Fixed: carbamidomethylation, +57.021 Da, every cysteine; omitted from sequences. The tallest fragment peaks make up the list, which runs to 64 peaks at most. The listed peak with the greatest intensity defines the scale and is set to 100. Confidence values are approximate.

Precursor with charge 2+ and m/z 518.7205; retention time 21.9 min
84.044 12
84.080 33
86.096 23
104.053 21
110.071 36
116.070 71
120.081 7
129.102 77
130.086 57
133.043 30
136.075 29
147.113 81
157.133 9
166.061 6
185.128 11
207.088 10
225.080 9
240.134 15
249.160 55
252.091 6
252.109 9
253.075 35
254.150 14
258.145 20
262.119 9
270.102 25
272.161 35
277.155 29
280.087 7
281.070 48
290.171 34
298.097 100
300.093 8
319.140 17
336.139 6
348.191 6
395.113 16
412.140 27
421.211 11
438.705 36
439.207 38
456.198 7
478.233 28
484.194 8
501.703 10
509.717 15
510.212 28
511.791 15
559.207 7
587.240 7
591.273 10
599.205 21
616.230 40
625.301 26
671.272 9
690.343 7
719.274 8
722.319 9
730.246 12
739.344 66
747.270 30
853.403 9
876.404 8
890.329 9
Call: CHNFGME(+14.02)K
Confidence: 90%
PTMs: methylation on E7
Elemental formula: C43H65N13O13S2
Precursor mass error: -0.2 ppm
Explained intensity: 68%
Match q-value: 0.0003
Observed mass: 1035.426 Da
Annotation: imm(K-NH3) = 84.08, imm(M) = 104.05, imm(H) = 110.07, imm(F) = 120.08, y1-H2O = 129.10, y1-NH3 = 130.09, a1 = 133.04, y1 = 147.11, int. HN = 252.11, int. NF = 262.12, a2 = 270.10, y2-H2O = 272.16, b2-H2O = 280.09, y2 = 290.17, b2 = 298.10, int. NFG = 319.14, int. FGM = 336.14, b3-NH3 = 395.11, b3 = 412.14, y3 = 421.21, y7 2+ = 438.71, y7 2+ 13C = 439.21, int. HNFG = 456.20, y4 = 478.23, parent-H2O 2+ = 509.72, parent-NH3 2+ = 510.21, b4 = 559.21, b5-NH3 = 599.21, b5 = 616.23, y5 = 625.30, a6 = 719.27, y6-NH3 = 722.32, b6-NH3 = 730.25, y6 = 739.34, b6 = 747.27, y7 = 876.40, b7 = 890.33

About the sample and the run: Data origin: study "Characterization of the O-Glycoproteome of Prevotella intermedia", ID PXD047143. The sample comes from Prevotella intermedia ATCC 25611 = DSM 20706. The sample: strain: ATCC 25611. The enzyme used for digestion was trypsin. Mass spectrometer Orbitrap Fusion Lumos, fragmentation HCD.